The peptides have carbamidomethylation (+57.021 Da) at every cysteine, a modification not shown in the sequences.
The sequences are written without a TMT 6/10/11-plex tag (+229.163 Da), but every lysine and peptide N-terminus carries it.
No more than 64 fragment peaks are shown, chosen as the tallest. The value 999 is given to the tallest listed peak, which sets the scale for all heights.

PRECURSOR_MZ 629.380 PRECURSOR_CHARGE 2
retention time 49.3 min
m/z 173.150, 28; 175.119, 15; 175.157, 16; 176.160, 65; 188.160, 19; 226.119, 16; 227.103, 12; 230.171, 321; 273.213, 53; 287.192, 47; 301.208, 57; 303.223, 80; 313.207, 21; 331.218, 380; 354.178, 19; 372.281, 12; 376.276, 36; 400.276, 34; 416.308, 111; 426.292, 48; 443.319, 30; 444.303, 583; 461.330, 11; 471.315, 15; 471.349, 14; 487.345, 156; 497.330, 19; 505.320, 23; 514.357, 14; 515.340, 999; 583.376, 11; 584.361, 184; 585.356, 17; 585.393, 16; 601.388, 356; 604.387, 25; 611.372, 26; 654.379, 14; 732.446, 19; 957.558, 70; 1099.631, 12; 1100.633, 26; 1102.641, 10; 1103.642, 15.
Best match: APQQVEK (highly likely)
Mods: only the fixed ones
Explained intensity: 15%
Bond coverage: 5 of 6
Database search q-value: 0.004
Protein's organism: Saccharomyces cerevisiae
Fragment assignments:
230.171	cleaved tag
957.558	y6
301.208	b1
273.213	a1
376.276	y1
604.387	y3
505.320	y2
732.446	y4
654.379	b4

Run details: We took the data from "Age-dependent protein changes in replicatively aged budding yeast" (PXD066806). Biological source: Saccharomyces cerevisiae. The sample: strain: BY4743 (diploid); material: isolated nuclei. Digested with trypsin. The spectra were recorded on Q Exactive.